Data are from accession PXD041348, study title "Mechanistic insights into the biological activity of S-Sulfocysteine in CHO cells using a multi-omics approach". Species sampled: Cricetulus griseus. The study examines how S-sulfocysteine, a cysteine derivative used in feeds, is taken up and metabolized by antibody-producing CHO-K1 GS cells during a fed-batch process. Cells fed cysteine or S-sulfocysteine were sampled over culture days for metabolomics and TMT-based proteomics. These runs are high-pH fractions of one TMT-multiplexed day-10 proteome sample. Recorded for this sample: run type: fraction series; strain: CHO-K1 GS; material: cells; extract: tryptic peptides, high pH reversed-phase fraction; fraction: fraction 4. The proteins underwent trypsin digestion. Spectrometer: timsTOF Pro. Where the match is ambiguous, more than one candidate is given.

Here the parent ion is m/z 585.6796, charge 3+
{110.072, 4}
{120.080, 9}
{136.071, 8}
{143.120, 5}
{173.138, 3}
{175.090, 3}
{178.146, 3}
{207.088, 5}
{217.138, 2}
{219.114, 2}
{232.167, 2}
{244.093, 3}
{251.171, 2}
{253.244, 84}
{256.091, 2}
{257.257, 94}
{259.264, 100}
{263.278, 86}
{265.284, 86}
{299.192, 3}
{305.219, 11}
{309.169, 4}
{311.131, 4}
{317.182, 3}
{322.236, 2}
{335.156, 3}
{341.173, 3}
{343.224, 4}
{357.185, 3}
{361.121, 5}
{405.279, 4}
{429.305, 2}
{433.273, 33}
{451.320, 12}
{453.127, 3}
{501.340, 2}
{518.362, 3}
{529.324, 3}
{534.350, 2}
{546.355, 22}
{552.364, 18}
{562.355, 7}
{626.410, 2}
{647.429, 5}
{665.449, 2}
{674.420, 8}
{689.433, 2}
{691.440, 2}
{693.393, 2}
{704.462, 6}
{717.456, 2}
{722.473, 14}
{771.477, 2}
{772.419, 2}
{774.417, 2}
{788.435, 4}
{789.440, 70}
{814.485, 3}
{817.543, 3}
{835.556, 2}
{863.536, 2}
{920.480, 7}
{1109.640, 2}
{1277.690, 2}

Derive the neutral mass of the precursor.
1754.017 Da, where the mass equals 3 times (m/z − 1.00728).

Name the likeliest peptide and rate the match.
1) (tmtpro)-QIQDMLGLTK(tmtpro) (firm)

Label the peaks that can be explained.
a1 405.28
b1 433.27
y1 451.32
a2 518.36
b2-NH3 529.32
y2-H2O 534.35
b2 546.36
y2 552.36
y3 665.45
b3 674.42
y4-H2O 704.46
y4 722.47
b4-NH3 772.42
b4 789.44
y5-H2O 817.54
y5 835.56
b5 920.48